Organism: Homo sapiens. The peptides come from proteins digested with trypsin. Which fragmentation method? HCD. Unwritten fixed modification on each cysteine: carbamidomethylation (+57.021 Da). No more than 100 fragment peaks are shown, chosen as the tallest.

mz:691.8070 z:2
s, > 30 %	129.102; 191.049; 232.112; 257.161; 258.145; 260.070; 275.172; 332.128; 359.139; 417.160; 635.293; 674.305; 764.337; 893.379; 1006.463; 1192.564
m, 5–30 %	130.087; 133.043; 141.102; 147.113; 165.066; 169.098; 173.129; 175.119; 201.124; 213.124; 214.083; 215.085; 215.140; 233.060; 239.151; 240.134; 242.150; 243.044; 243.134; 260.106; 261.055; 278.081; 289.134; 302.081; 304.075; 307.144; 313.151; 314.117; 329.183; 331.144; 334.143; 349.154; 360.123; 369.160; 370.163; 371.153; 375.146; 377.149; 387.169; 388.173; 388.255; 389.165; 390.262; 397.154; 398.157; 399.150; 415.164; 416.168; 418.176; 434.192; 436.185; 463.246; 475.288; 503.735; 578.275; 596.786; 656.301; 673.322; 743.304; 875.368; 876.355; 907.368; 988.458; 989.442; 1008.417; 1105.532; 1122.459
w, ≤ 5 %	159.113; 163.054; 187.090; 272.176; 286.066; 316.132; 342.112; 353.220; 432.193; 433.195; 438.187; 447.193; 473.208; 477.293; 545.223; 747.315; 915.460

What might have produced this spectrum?
[Carbamyl]-M[Oxidation]SVIEEGDCKR
How sure: 0.99

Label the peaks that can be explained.
133.043 = imm. C(cam); 163.054 = a1; 175.119 = y1; 191.049 = b1; 214.083 = b2-CH4SO; 260.070 = b2-H2O; 278.081 = b2; 313.151 = b3-CH4SO; 349.154 = a3; 359.139 = b3-H2O; 377.149 = b3; 438.187 = y7-H2O++; 447.193 = y7++; 463.246 = y3; 503.735 = y8++; 578.275 = y4; 596.786 = y10++; 635.293 = y5; 747.315 = y6-NH3; 764.337 = y6; 875.368 = y7-H2O; 876.355 = y7-NH3; 893.379 = y7; 988.458 = y8-H2O; 989.442 = y8-NH3; 1006.463 = y8; 1105.532 = y9; 1192.564 = y10

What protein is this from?
Glycogen phosphorylase, brain form (PYGB, P11216), residues 429 to 439.

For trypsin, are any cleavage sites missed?
The chain stayed uncut after K10, which makes 1.

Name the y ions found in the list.
y1, y3, y4, y5, y6, y7, y8, y9 and y10.

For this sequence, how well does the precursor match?
Compared with the calculated m/z (691.8056), the error amounts to +2.1 ppm.